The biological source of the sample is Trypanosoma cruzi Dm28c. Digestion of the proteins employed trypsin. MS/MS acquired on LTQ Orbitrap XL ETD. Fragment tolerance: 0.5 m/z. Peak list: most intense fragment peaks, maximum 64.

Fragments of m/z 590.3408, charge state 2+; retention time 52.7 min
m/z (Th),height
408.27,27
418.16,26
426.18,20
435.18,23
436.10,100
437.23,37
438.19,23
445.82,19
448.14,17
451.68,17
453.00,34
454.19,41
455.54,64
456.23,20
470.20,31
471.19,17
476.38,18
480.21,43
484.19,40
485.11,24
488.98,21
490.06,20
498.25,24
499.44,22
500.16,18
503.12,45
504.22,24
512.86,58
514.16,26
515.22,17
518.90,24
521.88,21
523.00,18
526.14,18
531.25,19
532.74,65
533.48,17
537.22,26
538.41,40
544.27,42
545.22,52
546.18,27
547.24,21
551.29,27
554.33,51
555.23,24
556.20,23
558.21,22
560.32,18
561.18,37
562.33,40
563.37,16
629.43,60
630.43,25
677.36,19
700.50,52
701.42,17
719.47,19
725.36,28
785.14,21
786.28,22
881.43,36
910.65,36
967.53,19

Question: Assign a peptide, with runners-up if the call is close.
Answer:
  DPGPLAAQLGIK (prob. 0.98)

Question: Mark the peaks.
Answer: 629.43 (y6) | 700.50 (y7) | 910.65 (y9) | 967.53 (y10) | 480.21 (b5) | 551.29 (b6) | 630.43 (y6 isotope) | 701.42 (y7 isotope)

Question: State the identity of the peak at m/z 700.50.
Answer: Ion: y7. m/z: 700.50. Corresponds to the last 7 residues (AAQLGIK), charge 1+.

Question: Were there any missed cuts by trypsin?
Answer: It has none.